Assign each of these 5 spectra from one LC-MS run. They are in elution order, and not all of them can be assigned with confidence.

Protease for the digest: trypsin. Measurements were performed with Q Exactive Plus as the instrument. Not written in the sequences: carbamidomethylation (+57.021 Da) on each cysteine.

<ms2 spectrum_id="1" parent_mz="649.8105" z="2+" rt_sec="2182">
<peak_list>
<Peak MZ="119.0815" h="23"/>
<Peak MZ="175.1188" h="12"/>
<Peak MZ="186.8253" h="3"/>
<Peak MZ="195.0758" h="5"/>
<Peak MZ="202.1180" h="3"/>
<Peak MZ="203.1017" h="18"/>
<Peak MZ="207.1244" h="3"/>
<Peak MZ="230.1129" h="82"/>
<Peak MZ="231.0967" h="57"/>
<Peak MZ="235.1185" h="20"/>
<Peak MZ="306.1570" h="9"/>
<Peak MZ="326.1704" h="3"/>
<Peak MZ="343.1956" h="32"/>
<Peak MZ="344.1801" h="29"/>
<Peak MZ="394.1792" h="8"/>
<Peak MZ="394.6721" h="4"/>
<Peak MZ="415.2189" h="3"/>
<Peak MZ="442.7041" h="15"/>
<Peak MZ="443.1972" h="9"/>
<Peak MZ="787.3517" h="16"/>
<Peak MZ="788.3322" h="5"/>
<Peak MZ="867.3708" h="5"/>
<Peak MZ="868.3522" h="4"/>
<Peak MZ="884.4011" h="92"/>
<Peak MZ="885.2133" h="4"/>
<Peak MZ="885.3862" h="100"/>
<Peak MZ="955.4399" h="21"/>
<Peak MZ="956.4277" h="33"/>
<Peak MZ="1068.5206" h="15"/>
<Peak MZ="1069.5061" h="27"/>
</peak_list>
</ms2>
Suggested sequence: TQ[Deamidated]LAPHSEQMR (prob. 0.90) or TQLAPHSEQ[Deamidated]MR (prob. 0.05)
The doubt is over which residue is modified.
Modified residues: deamidation on Q2
Molecular formula: C53H87N17O19S
Bonds covered: 6 of 10
Order not shown by the fragments: T1-Q2, H6-Q9
Explained peaks for the first candidate:
m/z 175.12: y1
m/z 203.10: a2
m/z 207.12: internal-PH-CO
m/z 231.10: b2
m/z 235.12: internal-PH
m/z 306.16: y2
m/z 326.17: b3-H2O
m/z 344.18: b3
m/z 394.18: y6²⁺
m/z 415.22: b4
m/z 442.70: y7²⁺
m/z 787.35: y6
m/z 867.37: y7-NH3
m/z 884.40: y7
m/z 955.44: y8
m/z 1068.52: y9

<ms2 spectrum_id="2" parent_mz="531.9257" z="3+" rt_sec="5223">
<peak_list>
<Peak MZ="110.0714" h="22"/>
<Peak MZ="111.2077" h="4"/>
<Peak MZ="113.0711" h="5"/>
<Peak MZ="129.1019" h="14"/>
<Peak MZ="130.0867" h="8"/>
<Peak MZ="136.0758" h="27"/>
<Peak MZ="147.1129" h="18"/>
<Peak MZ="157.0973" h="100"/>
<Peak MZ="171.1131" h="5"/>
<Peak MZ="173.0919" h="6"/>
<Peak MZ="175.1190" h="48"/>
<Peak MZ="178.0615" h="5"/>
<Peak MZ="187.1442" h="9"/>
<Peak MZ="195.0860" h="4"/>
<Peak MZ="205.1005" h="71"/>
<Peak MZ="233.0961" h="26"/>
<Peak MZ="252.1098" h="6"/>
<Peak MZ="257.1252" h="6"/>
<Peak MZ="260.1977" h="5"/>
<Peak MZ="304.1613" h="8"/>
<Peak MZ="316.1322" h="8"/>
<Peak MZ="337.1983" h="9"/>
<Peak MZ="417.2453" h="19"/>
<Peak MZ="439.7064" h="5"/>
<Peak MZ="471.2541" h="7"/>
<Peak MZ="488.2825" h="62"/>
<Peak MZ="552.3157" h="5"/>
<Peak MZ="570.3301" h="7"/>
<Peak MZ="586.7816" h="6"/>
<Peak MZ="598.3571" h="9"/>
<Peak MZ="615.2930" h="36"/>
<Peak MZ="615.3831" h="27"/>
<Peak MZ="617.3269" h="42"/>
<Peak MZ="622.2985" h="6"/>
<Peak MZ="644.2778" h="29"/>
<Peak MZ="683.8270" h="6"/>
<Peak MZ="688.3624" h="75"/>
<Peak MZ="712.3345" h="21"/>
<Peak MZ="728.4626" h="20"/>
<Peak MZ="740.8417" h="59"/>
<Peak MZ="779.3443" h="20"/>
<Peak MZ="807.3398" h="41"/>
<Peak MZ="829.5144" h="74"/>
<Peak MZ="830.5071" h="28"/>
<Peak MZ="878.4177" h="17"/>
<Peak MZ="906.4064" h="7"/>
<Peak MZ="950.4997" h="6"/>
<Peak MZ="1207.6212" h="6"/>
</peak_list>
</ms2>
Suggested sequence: IGGHGAEYVAEALER plus a sodium ion in place of a proton (+21.982 Da), site not determined (prob. 0.90)
Explained peaks:
m/z 110.07: immonium H
m/z 136.08: immonium Y
m/z 171.11: b2
m/z 175.12: y1
m/z 195.09: internal-GH
m/z 252.11: internal-GGH
m/z 304.16: y2
m/z 417.25: y3
m/z 471.25: y4-NH3
m/z 488.28: y4
m/z 586.78: y10²⁺
m/z 615.29: y11²⁺
m/z 617.33: y5
m/z 644.28: b7
m/z 683.83: y12²⁺
m/z 688.36: y6
m/z 712.33: y13²⁺
m/z 740.84: y14²⁺
m/z 779.34: a8
m/z 807.34: b8
m/z 878.42: a9
m/z 906.41: b9
m/z 950.50: y8

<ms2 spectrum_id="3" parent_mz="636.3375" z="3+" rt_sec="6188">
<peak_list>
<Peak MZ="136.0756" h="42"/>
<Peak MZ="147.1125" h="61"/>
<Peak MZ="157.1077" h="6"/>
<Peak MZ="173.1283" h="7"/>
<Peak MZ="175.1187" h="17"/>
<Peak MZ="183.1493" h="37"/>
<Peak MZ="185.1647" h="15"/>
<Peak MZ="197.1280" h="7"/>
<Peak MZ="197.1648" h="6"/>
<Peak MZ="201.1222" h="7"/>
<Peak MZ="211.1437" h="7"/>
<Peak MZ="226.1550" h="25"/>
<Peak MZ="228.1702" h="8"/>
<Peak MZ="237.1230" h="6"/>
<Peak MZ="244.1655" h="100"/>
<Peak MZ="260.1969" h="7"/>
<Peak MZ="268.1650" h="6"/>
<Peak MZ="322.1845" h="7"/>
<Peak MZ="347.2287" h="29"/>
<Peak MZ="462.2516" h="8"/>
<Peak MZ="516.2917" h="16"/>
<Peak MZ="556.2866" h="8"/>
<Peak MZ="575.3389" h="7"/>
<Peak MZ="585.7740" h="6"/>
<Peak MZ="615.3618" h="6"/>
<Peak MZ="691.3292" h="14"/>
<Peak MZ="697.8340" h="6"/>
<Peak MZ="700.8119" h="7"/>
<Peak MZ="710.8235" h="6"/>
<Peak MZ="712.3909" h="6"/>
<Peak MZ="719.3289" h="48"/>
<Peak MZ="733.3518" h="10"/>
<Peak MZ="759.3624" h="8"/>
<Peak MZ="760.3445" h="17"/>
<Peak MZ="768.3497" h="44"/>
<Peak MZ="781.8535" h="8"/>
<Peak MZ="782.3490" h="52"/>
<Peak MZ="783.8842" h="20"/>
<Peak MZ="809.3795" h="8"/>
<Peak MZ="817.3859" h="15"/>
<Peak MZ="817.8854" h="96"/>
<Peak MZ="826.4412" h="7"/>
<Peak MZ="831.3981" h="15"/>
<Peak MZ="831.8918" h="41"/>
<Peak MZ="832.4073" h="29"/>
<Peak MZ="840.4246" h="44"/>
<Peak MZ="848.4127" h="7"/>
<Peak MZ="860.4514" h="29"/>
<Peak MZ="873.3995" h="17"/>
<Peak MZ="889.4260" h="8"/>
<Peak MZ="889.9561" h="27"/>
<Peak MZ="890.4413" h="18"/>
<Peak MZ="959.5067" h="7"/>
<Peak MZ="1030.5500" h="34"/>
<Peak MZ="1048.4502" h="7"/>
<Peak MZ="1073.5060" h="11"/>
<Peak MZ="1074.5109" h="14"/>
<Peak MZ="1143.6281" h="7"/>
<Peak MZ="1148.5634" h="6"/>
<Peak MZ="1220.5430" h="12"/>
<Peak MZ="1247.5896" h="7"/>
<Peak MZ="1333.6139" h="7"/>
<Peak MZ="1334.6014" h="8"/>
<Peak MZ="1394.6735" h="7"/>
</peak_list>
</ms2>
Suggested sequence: KVITAFNDGLNHLDSLK and a sodium ion in place of a proton (+21.982 Da), position not fixed by the fragments (prob. 0.90)
Explained peaks:
m/z 147.11: y1
m/z 211.14: b2-NH3
m/z 228.17: b2
m/z 260.20: y2
m/z 347.23: y3
m/z 462.25: y4
m/z 575.34: y5
m/z 697.83: y12²⁺
m/z 712.39: y6
m/z 733.35: y13²⁺
m/z 783.88: y14²⁺
m/z 826.44: y7
m/z 840.42: y15²⁺
m/z 889.96: y16²⁺
m/z 1247.59: y11
m/z 1394.67: y12

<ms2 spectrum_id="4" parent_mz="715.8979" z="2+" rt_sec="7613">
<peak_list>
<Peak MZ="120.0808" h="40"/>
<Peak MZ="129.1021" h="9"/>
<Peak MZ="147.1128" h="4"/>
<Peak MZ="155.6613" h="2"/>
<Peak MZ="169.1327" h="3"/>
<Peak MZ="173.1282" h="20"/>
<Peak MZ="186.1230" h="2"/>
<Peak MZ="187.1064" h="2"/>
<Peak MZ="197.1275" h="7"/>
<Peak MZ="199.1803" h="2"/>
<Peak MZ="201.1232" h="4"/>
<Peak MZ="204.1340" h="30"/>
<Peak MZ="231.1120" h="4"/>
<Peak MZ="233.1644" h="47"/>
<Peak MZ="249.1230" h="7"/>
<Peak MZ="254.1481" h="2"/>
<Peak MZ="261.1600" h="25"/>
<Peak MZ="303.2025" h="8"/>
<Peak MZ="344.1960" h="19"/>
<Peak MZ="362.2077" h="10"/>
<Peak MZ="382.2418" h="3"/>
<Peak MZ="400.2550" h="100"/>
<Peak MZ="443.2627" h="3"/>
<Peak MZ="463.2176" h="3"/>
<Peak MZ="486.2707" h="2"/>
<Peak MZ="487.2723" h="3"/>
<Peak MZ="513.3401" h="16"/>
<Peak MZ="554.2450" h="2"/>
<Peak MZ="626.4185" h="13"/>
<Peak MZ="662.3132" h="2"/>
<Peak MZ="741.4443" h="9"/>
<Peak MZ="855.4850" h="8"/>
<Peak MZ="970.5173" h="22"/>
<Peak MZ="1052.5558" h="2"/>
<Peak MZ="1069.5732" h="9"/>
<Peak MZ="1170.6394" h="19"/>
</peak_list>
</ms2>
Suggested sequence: IFTVDNN[Deamidated]LLPVGK (prob. 0.95)
Modified residues: deamidation on N7
Molecular formula: C66H107N15O20
Bonds covered: 11 of 12
Order not shown by the fragments: I1-F2
Explained peaks:
m/z 120.08: immonium F
m/z 129.10: y1-H2O
m/z 147.11: y1
m/z 169.13: internal-PV-CO
m/z 173.13: internal-TV-CO
m/z 186.12: y2-H2O
m/z 187.11: y2-NH3
m/z 197.13: internal-PV
m/z 201.12: internal-TV
m/z 204.13: y2
m/z 231.11: internal-FT-H2O
m/z 233.16: a2
m/z 249.12: internal-FT
m/z 254.15: internal-PVG
m/z 261.16: b2
m/z 303.20: y3
m/z 344.20: b3-H2O
m/z 362.21: b3
m/z 382.24: y4-H2O
m/z 400.26: y4
m/z 443.26: b4-H2O
m/z 463.22: internal-FTVD
m/z 513.34: y5
m/z 626.42: y6
m/z 741.44: y7
m/z 855.49: y8
m/z 970.52: y9
m/z 1052.56: y10-NH3
m/z 1069.57: y10
m/z 1170.64: y11

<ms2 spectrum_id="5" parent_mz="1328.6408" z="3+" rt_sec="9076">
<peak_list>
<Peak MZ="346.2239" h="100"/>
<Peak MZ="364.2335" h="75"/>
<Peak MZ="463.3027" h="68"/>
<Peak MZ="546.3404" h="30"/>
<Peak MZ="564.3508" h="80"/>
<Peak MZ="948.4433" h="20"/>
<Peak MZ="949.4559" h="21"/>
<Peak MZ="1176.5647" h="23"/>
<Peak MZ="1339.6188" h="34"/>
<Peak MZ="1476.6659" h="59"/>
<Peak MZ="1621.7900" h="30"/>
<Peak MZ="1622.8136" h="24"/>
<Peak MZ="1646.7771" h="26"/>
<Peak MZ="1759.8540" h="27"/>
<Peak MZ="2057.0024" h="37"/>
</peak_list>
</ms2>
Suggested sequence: HLIVTPAGCGEQNMIGM[Oxidation]TPTVIAVHYLDQTEQWEK via the M+1 peak (prob. 0.50) or HLIVTPAGCGEQNM[Oxidation]IGMTPTVIAVHYLDQTEQWEK via the M+1 peak (prob. 0.30) or HLIVTPAGCGEQN[Deamidated]MIGM[Oxidation]TPTVIAVHYLDQTEQWEK (prob. 0.05)
Explained peaks for the first candidate:
m/z 346.22: b3-H2O
m/z 364.23: b3
m/z 463.30: b4
m/z 546.34: b5-H2O
m/z 564.35: b5
m/z 948.44: y7
m/z 1176.56: y9
m/z 1339.62: y10
m/z 1476.67: y11
m/z 1621.79: b15
m/z 1646.78: y13
m/z 1759.85: y14